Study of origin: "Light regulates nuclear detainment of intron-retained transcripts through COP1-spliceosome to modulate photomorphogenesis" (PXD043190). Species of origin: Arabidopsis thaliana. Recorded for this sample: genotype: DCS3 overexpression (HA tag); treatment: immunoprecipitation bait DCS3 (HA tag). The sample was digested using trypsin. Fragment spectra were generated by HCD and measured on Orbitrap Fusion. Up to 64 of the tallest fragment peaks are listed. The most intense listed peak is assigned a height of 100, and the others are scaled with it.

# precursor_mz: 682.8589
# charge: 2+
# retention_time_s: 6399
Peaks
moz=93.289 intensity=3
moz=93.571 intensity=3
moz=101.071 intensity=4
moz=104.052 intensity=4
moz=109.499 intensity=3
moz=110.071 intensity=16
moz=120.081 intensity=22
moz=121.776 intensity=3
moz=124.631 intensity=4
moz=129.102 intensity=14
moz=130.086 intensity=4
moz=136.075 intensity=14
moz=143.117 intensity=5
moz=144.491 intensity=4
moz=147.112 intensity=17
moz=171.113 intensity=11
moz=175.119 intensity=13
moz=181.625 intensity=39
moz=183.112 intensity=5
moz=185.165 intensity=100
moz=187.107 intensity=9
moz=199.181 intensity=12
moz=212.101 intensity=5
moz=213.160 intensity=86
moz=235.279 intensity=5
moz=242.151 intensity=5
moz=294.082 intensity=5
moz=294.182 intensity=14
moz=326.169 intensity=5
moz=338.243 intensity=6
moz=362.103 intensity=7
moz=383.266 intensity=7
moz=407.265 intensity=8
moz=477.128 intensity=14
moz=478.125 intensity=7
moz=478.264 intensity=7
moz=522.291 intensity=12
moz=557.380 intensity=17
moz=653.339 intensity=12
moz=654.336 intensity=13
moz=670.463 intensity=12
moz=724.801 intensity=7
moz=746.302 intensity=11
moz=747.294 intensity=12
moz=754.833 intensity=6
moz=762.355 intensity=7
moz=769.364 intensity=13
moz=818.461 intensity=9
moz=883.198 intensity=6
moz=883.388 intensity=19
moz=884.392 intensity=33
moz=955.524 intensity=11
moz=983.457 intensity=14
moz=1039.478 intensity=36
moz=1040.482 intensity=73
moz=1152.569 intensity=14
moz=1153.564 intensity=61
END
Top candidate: VLLGVDDMDIFK [medium]; else VILGVDDMDIFK [very low]
Mass alone cannot separate the I and L versions.
Neutral mass: 1363.703 Da
Peaks accounted for (top candidate): y1 at 147.112, y2 at 294.182, y3 at 407.265, y4 at 522.291, y5 at 653.339, y7 at 883.388, y9 at 1039.478, y10 at 1152.569, b2 at 213.160, b4 at 383.266, y1-H2O at 129.102, y1-NH3 at 130.086, a2 at 185.165, internal DDM at 362.103, internal DDMD at 477.128, Imm-M at 104.052, Imm-F at 120.081